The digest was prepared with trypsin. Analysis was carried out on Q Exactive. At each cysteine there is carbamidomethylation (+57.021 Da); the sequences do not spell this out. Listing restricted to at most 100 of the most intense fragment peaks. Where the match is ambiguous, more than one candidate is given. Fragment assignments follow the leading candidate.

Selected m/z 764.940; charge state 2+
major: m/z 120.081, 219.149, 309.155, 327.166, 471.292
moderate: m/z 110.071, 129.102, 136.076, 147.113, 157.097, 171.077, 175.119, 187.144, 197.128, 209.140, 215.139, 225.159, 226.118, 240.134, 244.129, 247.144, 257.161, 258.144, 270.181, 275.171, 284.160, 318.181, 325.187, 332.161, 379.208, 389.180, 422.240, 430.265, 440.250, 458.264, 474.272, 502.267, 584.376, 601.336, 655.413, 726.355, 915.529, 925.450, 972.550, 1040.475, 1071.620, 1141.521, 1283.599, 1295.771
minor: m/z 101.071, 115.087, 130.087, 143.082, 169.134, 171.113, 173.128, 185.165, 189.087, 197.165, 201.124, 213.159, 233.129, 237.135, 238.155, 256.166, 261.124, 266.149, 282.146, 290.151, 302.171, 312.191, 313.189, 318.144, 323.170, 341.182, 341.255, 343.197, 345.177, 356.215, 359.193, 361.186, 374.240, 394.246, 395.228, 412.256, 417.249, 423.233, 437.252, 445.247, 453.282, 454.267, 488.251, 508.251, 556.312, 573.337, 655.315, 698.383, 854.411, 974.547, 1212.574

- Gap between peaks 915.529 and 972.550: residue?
  Observed difference: 57.021. Matching residue: glycine (G). Residue mass: 57.021.

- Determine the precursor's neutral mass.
  The value is 1527.865 Da, the product of (m/z − 1.00728) and 2.

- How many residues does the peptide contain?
  Residue count: 15.

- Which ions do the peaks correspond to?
  471.292 -> y4+, 327.166 -> b4-H2O+, 157.097 -> b2+, 129.102 -> a2+, 325.187 -> int. PVQ, 972.550 -> y9+, 275.171 -> y2+, 258.144 -> y2-NH3+, 584.376 -> y5+, 1071.620 -> y10+, 915.529 -> y8+, 440.250 -> b5-H2O+, 284.160 -> int. STI-H2O, 257.161 -> y2-H2O+, 332.161 -> int. PYA, 389.180 -> int. GPYA, 226.118 -> b3-H2O+, 136.076 -> Imm-Y, 244.129 -> b3+, 655.413 -> y6+, 430.265 -> a5+, 458.264 -> b5+, 147.113 -> y1+, 270.181 -> int. IVG, 445.247 -> int. PYAL, 318.144 -> int. GPY, 130.087 -> y1-NH3+, 453.282 -> y4-H2O+, 374.240 -> y3+, 345.177 -> b4+, 101.071 -> Imm-Q, 454.267 -> y4-NH3+, 302.171 -> int. STI

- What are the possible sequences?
  GVSTIVGPYALPVQK
Assignment confidence: very strong

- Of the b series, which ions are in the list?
  b2, b3, b4 and b5.

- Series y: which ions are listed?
  y1, y2, y3, y4, y5, y6, y8, y9 and y10.

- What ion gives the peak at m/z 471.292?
  The ion observed at m/z 471.292 is y4+. It represents the last 4 residues (PVQK), charge 1+.